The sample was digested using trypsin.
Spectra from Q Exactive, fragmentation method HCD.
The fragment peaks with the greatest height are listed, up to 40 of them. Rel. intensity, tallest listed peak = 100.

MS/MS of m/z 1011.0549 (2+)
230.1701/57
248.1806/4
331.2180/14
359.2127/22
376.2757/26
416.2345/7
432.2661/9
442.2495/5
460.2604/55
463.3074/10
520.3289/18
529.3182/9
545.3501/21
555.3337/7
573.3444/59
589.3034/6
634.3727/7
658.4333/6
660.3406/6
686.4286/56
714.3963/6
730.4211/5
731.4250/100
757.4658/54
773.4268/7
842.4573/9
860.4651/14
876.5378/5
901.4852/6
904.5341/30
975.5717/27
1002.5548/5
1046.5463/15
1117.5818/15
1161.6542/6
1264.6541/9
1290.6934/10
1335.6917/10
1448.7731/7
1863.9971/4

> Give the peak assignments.
tag ion 230.1701
a1 331.2180
b1 359.2127
y1 376.2757
a2 432.2661
b2-H2O 442.2495
b2 460.2604
y2 463.3074
y3 520.3289
a3 545.3501
b3-H2O 555.3337
b3 573.3444
y4 634.3727
a4 658.4333
b4 686.4286
y5-NH3 714.3963
y5 731.4250
b5 757.4658
y6-H2O 842.4573
y6 860.4651
a6 876.5378
b6 904.5341
b7 975.5717
parent-NH3(2+) 1002.5548
y7 1046.5463
y8 1117.5818
b8 1161.6542
y9 1264.6541
b9 1290.6934
y10 1335.6917
y11 1448.7731

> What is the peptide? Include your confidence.
[+229.1629]-ETIIAFAWEPNGSK[+229.1629] (firm)